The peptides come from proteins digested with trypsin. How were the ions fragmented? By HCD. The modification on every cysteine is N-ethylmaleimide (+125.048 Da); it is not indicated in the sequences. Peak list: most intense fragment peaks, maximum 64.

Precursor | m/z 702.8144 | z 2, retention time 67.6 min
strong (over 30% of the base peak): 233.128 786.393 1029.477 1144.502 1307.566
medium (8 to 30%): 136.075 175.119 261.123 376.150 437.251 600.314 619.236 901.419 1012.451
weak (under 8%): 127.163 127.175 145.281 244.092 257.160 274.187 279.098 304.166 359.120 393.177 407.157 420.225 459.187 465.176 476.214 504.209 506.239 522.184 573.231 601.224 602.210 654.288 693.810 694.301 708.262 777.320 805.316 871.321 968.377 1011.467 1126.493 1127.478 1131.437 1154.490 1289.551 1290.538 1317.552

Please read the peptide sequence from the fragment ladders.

Precursor at m/z 702.8144 and 2+, hence neutral mass 1403.614 Da.

y series (read from the C-terminus; start 19.018, water plus a proton):
y1 175.119: +156.101 = R
y2 274.187: +99.068 = V
y3 437.251: +163.064 = Y
y4 600.314: +163.063 = Y
y5 786.393: +186.079 = W
y6 901.419: +115.026 = D
y7 1029.477: +128.058 = Q
y8 1144.502: +115.025 = D
y9 1307.566: +163.064 = Y
Delta mass, final y ion to intact peptide (MH+): 97.06 = P

With a proton (1.007) as the starting point, the b ladder from the N-terminus reads:
b2 261.123: +260.116 = possibly L/I + M(+15.99), or P + Y
b3 376.150: +115.027 = D
b4 504.209: +128.059 = Q
b5 619.236: +115.027 = D
b6 805.316: +186.080 = W
b7 968.377: +163.061 = Y
b8 1131.437: +163.060 = Y
From the end of the b ladder to the whole peptide (MH+, less water): 255.17 = possibly R + V

We match the spectrum to PYDQDWYYVR, calculated mass 1403.615 Da.

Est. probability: 0.99
Peaks accounted for: immonium Y (136.075), y1 (175.119), a2 (233.128), internal-DQ (244.092), y2-NH3 (257.160), b2 (261.123), y2 (274.187), internal-YD (279.098), internal-DQD (359.120), b3 (376.150), internal-YDQ (407.157), y3-NH3 (420.225), y3 (437.251), internal-DWY (465.176), a4 (476.214), b4 (504.209), y7-H2O 2+ (506.239), internal-YDQD (522.184), y4 (600.314), b5-H2O (601.224), b5-NH3 (602.210), b5 (619.236), y9 2+ (654.288), parent-H2O 2+ (693.810), parent-NH3 2+ (694.301), a6 (777.320), y5 (786.393), b6 (805.316), y6 (901.419), b7 (968.377), y7-H2O (1011.467), y7-NH3 (1012.451), y7 (1029.477), y8-H2O (1126.493), y8-NH3 (1127.478), b8 (1131.437), y8 (1144.502), y9-H2O (1289.551), y9-NH3 (1290.538), y9 (1307.566)